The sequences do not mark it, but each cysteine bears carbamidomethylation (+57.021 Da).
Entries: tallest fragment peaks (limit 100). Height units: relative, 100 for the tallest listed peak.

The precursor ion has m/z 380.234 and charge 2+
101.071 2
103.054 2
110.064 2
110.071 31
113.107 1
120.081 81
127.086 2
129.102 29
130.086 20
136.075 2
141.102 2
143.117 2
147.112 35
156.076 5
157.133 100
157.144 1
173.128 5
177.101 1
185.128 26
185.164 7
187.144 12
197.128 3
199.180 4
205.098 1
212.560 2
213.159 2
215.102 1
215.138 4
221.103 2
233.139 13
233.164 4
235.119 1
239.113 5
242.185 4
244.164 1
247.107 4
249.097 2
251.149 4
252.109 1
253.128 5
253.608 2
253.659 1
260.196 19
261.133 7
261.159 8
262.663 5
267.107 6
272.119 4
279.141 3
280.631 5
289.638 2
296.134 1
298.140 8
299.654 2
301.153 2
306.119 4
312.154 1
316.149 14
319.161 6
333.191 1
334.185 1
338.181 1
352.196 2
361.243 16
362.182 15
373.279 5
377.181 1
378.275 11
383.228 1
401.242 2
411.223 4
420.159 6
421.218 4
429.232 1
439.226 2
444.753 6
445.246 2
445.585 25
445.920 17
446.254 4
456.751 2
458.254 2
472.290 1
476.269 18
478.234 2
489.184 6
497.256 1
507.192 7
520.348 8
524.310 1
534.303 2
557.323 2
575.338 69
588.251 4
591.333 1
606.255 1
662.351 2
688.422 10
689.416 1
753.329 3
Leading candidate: ALVDTLK
Assignment confidence: 99%
Modified residues: none | Molecular formula: C34H62N8O11 | Cleavages seen: 6 of 6 | Measured neutral mass: 758.453 Da | Residues the ladder does not order: none
Peak assignments:
129.102	y1-H2O
130.086	y1-NH3
147.112	y1
157.133	a2
185.128	b2
242.185	y2-H2O
260.196	y2
298.140	internal VDT-H2O
316.149	internal VDT
361.243	y3
429.232	internal LVDT
476.269	y4
557.323	y5-H2O
575.338	y5
688.422	y6

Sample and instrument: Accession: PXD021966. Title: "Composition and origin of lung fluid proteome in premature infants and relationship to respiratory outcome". Taxon: Homo sapiens. Digestion was done with trypsin. Fragment spectra were generated by HCD and measured on Q Exactive.